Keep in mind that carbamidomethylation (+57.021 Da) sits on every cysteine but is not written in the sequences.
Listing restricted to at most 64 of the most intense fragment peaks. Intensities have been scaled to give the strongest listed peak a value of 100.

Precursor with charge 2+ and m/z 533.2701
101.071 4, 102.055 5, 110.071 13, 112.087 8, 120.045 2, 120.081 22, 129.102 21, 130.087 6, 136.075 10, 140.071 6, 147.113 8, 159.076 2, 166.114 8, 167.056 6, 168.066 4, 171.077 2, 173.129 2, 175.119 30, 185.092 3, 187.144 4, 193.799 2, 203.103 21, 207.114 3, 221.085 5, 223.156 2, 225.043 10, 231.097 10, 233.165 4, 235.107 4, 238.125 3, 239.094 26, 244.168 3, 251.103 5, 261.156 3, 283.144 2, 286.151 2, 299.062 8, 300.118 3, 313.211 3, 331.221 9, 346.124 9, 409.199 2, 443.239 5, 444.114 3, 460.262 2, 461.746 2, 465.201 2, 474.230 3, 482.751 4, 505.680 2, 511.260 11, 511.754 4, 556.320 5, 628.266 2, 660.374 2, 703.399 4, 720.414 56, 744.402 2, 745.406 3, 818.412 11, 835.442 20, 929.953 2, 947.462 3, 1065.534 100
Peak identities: 175.119 is y(1), 331.221 is y(2), 460.262 is y(3), 720.414 is y(5), 835.442 is y(6), 482.751 is y(7)^2+, 231.097 is b(2), 346.124 is b(3), 313.211 is y(2)-H2O, 443.239 is y(3)-NH3, 556.320 is y(4)-NH3, 818.412 is y(6)-NH3, 947.462 is y(7)-NH3, 474.230 is y(7)-NH3^2+, 203.103 is a(2), 1065.534 is precursor, 102.055 is immonium E, 112.087 is immonium R-NH3, 120.081 is immonium F
Sequences that fit: {"TEDFLERR": 0.99}
Modified residues: none
Share of listed intensity explained: 59%
Bond coverage: 6 of 7
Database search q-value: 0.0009
Protein match: RP21 (DASC09_045360, A0AAV5QR40)
Protein positions: 101-108
Neutral mass: 1064.526 Da
Stretches of unproven order: F4-L5

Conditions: Sample species: Saccharomycopsis capsularis. enzyme=trypsin. The experiment used Q Exactive as its mass spectrometer. Note that fragments of known charge are reported as if singly charged.